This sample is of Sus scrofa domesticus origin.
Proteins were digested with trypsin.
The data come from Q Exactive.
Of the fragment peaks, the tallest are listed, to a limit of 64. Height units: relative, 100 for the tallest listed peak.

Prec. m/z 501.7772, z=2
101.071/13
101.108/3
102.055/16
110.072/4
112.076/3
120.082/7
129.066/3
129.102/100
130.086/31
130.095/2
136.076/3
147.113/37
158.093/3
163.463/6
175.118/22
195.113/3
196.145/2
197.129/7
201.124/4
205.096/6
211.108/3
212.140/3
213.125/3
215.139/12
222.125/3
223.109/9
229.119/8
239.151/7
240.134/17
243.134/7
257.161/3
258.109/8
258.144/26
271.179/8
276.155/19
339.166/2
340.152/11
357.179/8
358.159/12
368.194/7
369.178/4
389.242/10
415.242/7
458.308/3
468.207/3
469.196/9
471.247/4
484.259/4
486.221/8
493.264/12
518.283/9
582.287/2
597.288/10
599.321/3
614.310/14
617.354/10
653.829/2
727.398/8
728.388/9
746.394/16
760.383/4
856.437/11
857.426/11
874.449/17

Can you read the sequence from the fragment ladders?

Precursor at m/z 501.7772 and 2+, hence neutral mass 1001.540 Da.

Beginning at water plus a proton (19.018), read the y ions from the C-terminus:
y1 147.113: +128.095 = K
y2 276.155: +129.042 = E
y3 389.242: +113.087 = L/I
y4 518.283: +129.041 = E
y5 617.354: +99.071 = V
y6 746.394: +129.040 = E
y7 874.449: +128.055 = Q
From the final y ion to the whole peptide (MH+): 128.10 = K

b ladder, read from the N-terminal end, beginning with a proton (1.007):
b2 257.161: +256.154 = perhaps K + Q (order unknown)
b? 614.310: +357.149 = an unresolved gap
b? 727.398: +113.088 = L/I
b? 856.437: +129.039 = E
Last b -> MH+ - H2O (whole peptide): 128.10 = K

Calculated mass 1001.539 Da; matched peptide KQEVEIEK. Note that the steps do not separate L from I.

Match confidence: high, 99%
Peak assignments:
147.113  y1
276.155  y2
389.242  y3
518.283  y4
617.354  y5
746.394  y6
874.449  y7
257.161  b2
614.310  b5
727.398  b6
856.437  b7
129.102  y1-H2O
130.086  y1-NH3
258.144  y2-H2O
728.388  y6-H2O
857.426  y7-NH3
239.151  b2-H2O
240.134  b2-NH3
368.194  b3-H2O
369.178  b3-NH3
597.288  b5-NH3
101.108  a1
493.264  precursor-NH3++
201.124  internal EV-CO
211.108  internal EV-H2O
215.139  internal EI-CO
229.119  internal EV
243.134  internal EI
258.109  internal QE
339.166  internal QEV-H2O
340.152  internal EVE-H2O
357.179  internal QEV
358.159  internal EVE
471.247  internal EVEI
486.221  internal QEVE
101.071  imm(Q)
102.055  imm(E)